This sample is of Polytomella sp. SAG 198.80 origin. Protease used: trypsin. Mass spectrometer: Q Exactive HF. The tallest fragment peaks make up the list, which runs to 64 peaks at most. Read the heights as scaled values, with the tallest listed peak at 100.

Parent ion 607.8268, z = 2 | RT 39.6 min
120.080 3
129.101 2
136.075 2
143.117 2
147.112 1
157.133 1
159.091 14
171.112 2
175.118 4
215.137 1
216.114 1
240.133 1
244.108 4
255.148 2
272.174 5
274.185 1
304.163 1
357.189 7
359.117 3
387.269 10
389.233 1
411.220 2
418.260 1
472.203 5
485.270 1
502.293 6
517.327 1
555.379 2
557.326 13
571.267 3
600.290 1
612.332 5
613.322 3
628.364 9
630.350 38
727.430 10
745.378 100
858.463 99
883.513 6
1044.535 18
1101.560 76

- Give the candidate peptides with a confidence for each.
  LGWIDQDLVR
P(correct): 99%

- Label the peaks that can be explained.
  143.12 a2 | 159.09 immonium W | 171.11 b2 | 175.12 y1 | 216.11 internal GW-CO | 244.11 internal GW | 274.19 y2 | 357.19 b3 | 359.12 internal DQD | 387.27 y3 | 472.20 internal IDQD | 485.27 y4-NH3 | 502.29 y4 | 613.32 y5-NH3 | 630.35 y5 | 745.38 y6 | 858.46 y7 | 1044.54 y8 | 1101.56 y9

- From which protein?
  3-dehydroquinate synthase, chloroplastic (PPAR00522_LOCUS8480, A0A7S0UXJ1, Polytomella parva), residues 336 to 345.

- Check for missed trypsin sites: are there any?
  It has none.